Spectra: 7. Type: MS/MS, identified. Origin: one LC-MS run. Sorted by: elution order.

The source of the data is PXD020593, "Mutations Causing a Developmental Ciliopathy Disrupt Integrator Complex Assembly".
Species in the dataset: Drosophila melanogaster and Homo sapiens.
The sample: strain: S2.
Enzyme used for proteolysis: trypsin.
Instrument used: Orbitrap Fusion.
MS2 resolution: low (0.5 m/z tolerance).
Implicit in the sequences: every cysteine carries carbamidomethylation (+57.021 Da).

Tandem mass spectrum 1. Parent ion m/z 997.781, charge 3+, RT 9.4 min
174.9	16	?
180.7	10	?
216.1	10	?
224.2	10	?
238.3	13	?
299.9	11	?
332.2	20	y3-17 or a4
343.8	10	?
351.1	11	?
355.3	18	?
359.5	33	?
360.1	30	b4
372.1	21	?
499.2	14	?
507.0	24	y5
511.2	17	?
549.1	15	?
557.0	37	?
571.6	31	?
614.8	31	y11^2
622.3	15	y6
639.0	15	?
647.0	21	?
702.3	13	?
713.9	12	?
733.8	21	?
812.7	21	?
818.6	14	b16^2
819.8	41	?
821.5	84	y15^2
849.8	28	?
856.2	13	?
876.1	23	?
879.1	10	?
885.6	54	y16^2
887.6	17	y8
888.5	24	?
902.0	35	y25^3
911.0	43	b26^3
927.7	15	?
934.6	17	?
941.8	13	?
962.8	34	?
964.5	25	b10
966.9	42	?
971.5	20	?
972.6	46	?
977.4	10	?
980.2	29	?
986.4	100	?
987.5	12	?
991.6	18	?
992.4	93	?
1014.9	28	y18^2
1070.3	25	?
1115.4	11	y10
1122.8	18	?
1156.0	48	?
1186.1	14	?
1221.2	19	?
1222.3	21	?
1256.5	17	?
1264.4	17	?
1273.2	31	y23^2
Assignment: SSNASSSQSQEEKPTSQLNNHQDASSSR
Posterior probability: 90%
Other contenders: none close
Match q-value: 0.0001

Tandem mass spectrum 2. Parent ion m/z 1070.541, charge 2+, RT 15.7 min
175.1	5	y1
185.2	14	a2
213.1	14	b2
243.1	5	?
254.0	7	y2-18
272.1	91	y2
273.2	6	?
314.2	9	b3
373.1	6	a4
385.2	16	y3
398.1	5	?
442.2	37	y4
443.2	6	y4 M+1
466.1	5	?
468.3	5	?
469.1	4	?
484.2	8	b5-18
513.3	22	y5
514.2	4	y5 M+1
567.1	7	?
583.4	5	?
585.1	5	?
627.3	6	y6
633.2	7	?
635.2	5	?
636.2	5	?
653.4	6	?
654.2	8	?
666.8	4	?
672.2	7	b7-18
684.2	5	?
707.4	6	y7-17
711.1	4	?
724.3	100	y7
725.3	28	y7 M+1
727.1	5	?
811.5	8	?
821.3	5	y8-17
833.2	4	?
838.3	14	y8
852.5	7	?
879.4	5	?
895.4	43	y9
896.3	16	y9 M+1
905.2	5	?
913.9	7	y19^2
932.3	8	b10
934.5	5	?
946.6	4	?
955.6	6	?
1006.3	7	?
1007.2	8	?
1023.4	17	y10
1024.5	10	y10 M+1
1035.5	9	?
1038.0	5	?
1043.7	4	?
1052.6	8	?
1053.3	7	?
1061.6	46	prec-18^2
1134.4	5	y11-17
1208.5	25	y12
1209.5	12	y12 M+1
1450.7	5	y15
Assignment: LVTSTTSGGQGQQGNPNAGLPR
Posterior probability: 99%
Other contenders: none close
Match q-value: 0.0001

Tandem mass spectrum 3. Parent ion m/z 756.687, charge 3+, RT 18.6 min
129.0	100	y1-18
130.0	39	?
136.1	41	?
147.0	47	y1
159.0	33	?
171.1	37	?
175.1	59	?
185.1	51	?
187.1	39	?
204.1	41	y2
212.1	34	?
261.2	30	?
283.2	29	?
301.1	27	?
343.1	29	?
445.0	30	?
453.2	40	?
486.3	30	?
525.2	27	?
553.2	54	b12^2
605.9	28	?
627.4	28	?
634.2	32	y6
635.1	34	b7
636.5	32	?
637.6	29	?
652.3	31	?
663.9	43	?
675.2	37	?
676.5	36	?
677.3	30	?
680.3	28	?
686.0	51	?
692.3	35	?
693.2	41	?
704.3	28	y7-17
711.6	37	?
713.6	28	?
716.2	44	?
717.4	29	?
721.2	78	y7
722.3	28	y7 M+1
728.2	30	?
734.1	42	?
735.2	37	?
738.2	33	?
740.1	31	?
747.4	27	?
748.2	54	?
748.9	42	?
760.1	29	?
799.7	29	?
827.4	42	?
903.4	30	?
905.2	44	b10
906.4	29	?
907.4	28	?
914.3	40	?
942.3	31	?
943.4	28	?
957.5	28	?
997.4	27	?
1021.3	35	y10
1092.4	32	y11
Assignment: FGGSQSAQAAEAAANSVSTNSQGK
Posterior probability: 90%
Other contenders: none close
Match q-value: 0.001

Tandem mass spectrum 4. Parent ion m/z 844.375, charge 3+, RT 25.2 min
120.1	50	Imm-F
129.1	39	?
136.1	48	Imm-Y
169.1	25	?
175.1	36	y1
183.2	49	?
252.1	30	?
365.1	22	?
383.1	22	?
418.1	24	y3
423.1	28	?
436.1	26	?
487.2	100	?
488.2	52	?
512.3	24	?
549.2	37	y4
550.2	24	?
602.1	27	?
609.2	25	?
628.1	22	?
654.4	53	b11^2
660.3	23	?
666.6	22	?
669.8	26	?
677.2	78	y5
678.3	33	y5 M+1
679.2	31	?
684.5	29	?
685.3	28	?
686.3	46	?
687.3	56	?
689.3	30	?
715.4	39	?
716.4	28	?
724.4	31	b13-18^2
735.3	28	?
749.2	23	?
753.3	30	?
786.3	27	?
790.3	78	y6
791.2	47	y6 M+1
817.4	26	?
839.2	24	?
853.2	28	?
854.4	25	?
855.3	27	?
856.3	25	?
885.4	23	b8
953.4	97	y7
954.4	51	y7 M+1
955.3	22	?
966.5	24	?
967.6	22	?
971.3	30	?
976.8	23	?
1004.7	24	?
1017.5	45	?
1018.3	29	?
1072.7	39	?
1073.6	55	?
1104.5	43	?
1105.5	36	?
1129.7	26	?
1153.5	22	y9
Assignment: ASTCSHLQCFDASLYLQMNER
Posterior probability: 90%
Other contenders: none close
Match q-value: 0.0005

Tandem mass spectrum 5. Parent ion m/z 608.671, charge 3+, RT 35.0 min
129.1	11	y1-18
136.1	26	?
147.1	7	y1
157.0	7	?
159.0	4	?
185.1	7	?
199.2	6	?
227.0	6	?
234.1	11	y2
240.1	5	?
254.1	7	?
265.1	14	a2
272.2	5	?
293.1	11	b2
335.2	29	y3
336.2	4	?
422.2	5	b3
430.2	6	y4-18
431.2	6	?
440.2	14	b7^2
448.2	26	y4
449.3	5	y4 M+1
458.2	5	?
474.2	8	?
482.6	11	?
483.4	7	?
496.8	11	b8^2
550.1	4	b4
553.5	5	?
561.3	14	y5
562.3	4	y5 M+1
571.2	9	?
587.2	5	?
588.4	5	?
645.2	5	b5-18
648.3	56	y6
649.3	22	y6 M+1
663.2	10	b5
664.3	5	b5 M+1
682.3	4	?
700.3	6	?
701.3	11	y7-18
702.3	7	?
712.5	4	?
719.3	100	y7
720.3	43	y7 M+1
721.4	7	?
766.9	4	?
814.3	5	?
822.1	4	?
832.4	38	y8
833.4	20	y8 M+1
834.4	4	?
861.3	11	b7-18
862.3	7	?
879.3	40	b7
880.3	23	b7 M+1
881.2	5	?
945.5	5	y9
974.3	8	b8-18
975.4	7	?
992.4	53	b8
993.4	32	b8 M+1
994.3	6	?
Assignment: YEEKLSEIIASLLTSK
Posterior probability: 99%
Other contenders: none close
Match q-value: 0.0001

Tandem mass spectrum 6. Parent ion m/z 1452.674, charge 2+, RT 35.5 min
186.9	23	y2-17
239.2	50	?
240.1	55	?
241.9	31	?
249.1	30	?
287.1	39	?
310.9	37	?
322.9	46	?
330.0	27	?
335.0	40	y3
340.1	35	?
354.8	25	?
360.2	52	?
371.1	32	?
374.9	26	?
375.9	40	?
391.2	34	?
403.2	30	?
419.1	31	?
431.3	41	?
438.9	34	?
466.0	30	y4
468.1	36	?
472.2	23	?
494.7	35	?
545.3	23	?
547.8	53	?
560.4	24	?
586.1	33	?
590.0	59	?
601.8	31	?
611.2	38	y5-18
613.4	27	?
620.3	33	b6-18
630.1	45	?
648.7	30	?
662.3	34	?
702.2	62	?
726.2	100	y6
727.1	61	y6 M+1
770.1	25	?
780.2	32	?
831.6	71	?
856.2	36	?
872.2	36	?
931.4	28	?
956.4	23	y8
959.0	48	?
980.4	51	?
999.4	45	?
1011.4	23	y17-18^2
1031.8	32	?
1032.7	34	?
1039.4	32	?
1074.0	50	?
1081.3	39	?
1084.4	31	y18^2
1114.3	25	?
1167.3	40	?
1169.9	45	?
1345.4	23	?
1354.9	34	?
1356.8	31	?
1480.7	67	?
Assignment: HGGLCLVQTTDFFYPIVDDPYMMGK
Posterior probability: 90%
Other contenders: none close
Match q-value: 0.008

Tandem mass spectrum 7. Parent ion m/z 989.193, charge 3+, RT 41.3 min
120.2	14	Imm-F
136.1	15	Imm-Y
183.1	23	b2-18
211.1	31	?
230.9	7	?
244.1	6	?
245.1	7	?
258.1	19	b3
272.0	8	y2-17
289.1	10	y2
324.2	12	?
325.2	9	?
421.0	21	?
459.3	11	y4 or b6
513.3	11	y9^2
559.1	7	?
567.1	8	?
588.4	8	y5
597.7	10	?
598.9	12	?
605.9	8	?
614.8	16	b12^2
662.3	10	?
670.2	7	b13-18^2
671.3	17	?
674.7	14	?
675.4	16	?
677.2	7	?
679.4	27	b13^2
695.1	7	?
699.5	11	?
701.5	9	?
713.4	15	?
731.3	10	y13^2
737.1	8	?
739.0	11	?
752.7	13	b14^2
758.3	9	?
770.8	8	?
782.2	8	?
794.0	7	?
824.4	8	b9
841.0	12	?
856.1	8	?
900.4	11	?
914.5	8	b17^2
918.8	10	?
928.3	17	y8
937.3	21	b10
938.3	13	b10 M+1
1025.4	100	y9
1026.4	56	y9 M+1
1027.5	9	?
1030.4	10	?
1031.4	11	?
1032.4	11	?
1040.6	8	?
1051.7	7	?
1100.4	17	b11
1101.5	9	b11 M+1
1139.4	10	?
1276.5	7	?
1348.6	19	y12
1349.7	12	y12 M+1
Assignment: SIGGGSHDLLYQEFLPLLPNLLEGLNR
Posterior probability: 99%
Other contenders: none close
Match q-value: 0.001